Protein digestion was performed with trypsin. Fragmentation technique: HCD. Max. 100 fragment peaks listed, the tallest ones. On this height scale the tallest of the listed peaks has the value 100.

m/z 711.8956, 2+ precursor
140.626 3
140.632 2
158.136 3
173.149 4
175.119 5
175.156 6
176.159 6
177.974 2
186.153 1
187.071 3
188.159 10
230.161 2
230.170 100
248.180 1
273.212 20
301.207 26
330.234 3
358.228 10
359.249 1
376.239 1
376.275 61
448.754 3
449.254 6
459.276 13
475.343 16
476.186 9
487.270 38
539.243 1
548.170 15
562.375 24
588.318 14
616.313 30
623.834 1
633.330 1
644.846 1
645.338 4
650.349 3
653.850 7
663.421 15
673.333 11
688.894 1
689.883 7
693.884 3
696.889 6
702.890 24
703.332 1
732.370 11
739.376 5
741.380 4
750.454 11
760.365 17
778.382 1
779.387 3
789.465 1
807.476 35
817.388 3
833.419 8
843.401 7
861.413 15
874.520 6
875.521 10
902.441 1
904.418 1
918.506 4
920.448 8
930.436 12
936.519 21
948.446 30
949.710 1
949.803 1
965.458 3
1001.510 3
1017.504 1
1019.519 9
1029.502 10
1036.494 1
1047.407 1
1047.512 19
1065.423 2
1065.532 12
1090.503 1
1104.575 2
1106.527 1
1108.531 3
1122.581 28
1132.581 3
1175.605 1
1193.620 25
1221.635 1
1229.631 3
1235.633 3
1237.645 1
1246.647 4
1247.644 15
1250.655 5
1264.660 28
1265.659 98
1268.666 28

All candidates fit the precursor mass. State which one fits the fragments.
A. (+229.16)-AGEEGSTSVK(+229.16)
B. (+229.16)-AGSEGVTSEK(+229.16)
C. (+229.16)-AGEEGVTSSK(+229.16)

A, peptide (+229.16)-AGEEGSTSVK(+229.16). b and y ions that find a matching peak: 17 for A, 5 for B and 11 for C.

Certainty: 0.99
Matched peaks: 376.275 is y1 | 475.343 is y2 | 562.375 is y3 | 663.421 is y4 | 750.454 is y5 | 807.476 is y6 | 936.519 is y7 | 1122.581 is y9 | 301.207 is b1 | 358.228 is b2 | 487.270 is b3 | 616.313 is b4 | 673.333 is b5 | 760.365 is b6 | 861.413 is b7 | 948.446 is b8 | 1047.512 is b9 | 359.249 is y1-NH3 | 789.465 is y6-H2O | 918.506 is y7-H2O | 1104.575 is y9-H2O | 843.401 is b7-H2O | 930.436 is b8-H2O | 1029.502 is b9-H2O | 273.212 is a1 | 330.234 is a2 | 459.276 is a3 | 588.318 is a4 | 645.338 is a5 | 732.370 is a6 | 833.419 is a7 | 920.448 is a8 | 1019.519 is a9 | 702.890 is prec-H2O++ | 187.071 is int. GE | 230.170 is whole tag